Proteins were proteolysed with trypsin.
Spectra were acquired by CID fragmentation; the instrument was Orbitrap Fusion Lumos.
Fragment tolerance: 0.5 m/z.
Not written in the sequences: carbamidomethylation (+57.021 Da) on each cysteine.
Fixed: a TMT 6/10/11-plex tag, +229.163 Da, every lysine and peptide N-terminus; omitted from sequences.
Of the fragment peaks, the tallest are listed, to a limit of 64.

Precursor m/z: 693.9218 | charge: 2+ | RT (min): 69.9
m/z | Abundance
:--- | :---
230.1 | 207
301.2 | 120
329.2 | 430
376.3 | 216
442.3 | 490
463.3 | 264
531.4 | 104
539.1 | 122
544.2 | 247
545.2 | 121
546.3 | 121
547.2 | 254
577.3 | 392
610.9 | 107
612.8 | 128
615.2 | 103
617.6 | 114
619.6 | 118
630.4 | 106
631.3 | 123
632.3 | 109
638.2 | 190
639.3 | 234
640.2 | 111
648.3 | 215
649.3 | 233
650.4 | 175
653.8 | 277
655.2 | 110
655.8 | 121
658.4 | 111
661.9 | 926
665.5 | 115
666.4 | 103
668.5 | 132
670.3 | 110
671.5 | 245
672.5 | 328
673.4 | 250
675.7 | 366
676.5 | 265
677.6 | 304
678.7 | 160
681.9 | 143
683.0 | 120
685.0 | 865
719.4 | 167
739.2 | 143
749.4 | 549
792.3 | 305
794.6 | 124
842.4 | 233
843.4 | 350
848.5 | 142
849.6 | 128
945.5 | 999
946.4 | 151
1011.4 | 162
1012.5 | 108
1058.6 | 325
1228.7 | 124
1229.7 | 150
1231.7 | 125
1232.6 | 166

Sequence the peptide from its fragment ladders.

For precursor m/z 693.9218 and charge 2+: neutral mass 1385.829 Da.

Here is the y series, read from the C-terminus and starting from water plus a proton (19.018):
y1 376.3: +357.3 = K(+229.16)
y(n) 719.4: +343.1 = an unread stretch
y(n) 848.5: +129.1 = E
y(n) 945.5: +97.0 = P
y(n) 1058.6: +113.1 = L/I
Step from the last y ion to MH+: 328.2 = V with the terminal +229.16

b ladder (N-terminus first), start = proton (1.007):
b1 329.2: +328.2 = V with the terminal +229.16
b2 442.3: +113.1 = L/I
b4 668.5: +226.2 = a gap, perhaps E + P, or L/I + L/I
b(n) 1011.4: +342.9 = an unread stretch
MH+ less water exceeds the last b ion by 357.4, corresponding to K(+229.16)

Together the steps give VLPE[gap 342.9]K, with each open stretch written as its mass. L = Leu or Ile.

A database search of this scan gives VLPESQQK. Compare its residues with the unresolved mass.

342.9: SQQ, 343.149 by calculation
Peptide mass: 1385.828 Da (calculated).

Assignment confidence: 98%
Annotation:
376.3,y(1)
719.4,y(4)
848.5,y(5)
945.5,y(6)
1058.6,y(7)
329.2,b(1)
442.3,b(2)
668.5,b(4)
1011.4,b(7)
301.2,a(1)
685.0,p-H2O++
946.4,y(6) iso1
1012.5,b(7) iso1